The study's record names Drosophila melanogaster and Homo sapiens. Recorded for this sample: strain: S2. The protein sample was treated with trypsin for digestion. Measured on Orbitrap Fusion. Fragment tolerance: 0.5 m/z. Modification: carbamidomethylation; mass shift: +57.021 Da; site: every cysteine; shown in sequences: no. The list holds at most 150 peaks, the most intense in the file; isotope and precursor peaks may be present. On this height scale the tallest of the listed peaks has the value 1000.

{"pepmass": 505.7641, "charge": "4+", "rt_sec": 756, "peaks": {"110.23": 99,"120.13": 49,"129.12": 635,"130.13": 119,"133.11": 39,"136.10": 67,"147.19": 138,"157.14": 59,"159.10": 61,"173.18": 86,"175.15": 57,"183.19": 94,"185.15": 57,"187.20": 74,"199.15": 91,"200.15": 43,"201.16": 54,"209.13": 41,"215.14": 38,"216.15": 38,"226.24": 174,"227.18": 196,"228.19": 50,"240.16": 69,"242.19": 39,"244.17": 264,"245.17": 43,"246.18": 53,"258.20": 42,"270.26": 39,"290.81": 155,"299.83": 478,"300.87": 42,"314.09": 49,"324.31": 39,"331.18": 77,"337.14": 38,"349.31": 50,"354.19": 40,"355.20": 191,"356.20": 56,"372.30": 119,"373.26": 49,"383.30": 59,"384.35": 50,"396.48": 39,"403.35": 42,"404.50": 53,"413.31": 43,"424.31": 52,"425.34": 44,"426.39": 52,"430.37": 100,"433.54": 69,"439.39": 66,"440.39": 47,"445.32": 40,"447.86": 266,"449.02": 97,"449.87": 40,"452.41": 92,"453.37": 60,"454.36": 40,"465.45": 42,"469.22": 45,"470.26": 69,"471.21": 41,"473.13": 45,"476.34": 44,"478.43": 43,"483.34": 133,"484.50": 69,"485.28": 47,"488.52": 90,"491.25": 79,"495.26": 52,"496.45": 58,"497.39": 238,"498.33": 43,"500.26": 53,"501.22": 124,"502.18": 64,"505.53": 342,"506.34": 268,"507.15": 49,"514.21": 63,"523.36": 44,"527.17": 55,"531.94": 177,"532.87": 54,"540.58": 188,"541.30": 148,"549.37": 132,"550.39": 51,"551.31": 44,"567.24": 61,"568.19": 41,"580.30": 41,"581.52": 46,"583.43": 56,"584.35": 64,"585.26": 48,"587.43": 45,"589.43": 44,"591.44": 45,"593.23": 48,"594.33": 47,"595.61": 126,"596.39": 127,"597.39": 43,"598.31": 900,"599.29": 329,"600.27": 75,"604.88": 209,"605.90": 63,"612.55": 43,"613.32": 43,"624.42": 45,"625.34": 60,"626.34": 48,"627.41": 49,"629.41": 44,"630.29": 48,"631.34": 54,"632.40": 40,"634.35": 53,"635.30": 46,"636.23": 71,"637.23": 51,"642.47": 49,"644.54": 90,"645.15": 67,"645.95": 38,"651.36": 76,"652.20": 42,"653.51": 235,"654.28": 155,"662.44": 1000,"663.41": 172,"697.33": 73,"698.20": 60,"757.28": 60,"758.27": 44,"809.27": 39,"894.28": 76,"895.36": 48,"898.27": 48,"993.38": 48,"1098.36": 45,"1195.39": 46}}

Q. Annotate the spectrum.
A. 147.19: y1 +K, 244.17: y2 +P, 372.30: y3 +K, 501.22: y4 +E, 598.31: y5 +P, 299.83: y5++, 226.24: b2 +KP, 426.39: b4 +SL, 541.30: b5 +D, 642.47: b6 +T, 757.28: b7 +D, 447.86: b8++ +H, 497.39: b9++ +V, 540.58: b10++ +S, 604.88: b11++ +Q, 662.44: b12++ +D, 129.12: y1-H2O, 227.18: y2-NH3, 483.34: y4-H2O, 531.94: b10-H2O++, 653.51: b12-H2O++, 355.20: y3-NH3 or b10-H2O+++, 110.23: immonium H, 599.29: y5 M+1

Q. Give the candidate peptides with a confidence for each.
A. KPSLDTDHVSQDVPEKPK (99%)

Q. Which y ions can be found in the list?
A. y1, y2, y3, y4 and y5.

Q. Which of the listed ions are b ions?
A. b2, b4, b5, b6, b7, b8, b9, b10, b11 and b12.